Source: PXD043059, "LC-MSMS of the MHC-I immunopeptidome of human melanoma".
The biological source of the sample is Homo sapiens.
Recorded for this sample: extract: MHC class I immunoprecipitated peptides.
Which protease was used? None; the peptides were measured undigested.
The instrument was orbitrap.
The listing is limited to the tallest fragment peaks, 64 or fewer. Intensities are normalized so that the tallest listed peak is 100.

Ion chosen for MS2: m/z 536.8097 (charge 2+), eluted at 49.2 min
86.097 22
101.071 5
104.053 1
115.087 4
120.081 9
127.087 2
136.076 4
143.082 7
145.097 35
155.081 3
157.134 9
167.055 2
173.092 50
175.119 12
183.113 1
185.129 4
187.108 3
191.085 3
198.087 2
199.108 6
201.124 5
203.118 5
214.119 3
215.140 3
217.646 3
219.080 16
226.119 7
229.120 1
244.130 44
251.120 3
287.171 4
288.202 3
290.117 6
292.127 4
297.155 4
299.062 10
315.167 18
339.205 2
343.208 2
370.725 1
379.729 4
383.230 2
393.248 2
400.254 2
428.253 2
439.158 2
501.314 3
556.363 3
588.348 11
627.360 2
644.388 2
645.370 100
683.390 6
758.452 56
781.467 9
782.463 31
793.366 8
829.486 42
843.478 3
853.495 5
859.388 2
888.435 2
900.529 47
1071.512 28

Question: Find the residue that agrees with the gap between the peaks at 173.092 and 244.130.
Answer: The residue matching the gap of 71.038 is alanine (A), residue mass 71.037.

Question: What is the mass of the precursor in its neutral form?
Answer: The m/z less the proton mass (1.00728), all multiplied by 2, is 1071.605 Da.

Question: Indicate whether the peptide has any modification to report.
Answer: No, nothing to report.

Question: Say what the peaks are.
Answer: L/I immonium at 86.097, internal AA-CO at 115.087, internal AA at 143.082, a2 at 145.097, b2-H2O at 155.081, internal AL-CO at 157.134, b2 at 173.092, y1 at 175.119, internal AL at 185.129, internal NV at 214.119, b3-H2O at 226.119, b3 at 244.130, a4 at 287.171, y2 at 288.202, b4-H2O at 297.155, b4 at 315.167, y7-H2O²⁺ at 370.725, y7²⁺ at 379.729, a5 at 400.254, b5 at 428.253, y4 at 501.314, y5 at 588.348, y6-H2O at 627.360, y6 at 645.370, y7 at 758.452, y8 at 829.486, y9 at 900.529

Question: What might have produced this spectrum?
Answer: TAAALGSNVIR
Estimated probability: 0.99

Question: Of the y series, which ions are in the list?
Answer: y1, y2, y4, y5, y6, y7, y8 and y9.